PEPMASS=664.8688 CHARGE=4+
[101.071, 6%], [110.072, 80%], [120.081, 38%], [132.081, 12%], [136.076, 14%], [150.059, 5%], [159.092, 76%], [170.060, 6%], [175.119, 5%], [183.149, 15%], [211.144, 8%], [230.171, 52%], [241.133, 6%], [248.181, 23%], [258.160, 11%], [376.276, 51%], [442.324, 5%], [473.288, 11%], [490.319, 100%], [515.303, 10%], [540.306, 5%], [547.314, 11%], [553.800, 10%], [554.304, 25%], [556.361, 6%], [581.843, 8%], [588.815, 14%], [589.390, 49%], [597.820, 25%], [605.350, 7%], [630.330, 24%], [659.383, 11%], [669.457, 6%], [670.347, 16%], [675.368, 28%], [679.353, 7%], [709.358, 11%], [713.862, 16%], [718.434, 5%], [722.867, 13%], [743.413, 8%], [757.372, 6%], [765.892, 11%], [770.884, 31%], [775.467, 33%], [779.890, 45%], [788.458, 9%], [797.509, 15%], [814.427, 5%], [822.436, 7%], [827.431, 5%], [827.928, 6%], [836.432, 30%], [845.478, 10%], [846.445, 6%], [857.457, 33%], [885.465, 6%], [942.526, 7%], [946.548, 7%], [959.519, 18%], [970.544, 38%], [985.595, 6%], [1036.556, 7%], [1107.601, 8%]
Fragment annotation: y1 +K(+229.16) 376.276; y2 +N 490.319; y3 +V 589.390; y4 +W 775.467; y6 +PI 985.595; b3 +(+229.16)-AVD 515.303; b4 +D 630.330; b5 +L 743.413; b6 +N 857.457; b7 +L 970.544; b8 +H 1107.601; b8++ 554.304; b9++ +S 597.820; b10++ +Y 679.353; b11++ +S 722.867; b12++ +N 779.890; b13++ +L 836.432; y2-NH3 473.288; b9-H2O++ 588.815; b10-H2O++ 670.347; b11-H2O++ 713.862; b12-H2O++ 770.884; b13-H2O++ 827.431; internal-LP-CO 183.149; internal-LP 211.144; imm H 110.072; imm Y 136.076; imm W 159.092; whole tag 230.171; b13-H2O++ iso1 827.928
Sequence: (+229.16)-AVDDLNLHSYSNLPIWVNK(+229.16), probability 99%
Precursor mass error: +1.3 ppm | Matched intensity: 71% | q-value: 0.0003 | Protein's organism: Homo sapiens | Measured neutral mass: 2655.446 Da

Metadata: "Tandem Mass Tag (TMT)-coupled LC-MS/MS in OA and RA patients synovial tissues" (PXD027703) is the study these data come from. Sample from Homo sapiens. Sample details: run type: fraction series; material: synovial tissue; mixed groups: rheumatoid arthritis pools and osteoarthritis pools; extract: high pH reversed-phase peptide fraction. Digestion was done with trypsin. The peptide ions were fragmented by HCD; the mass spectrometer was Q Exactive.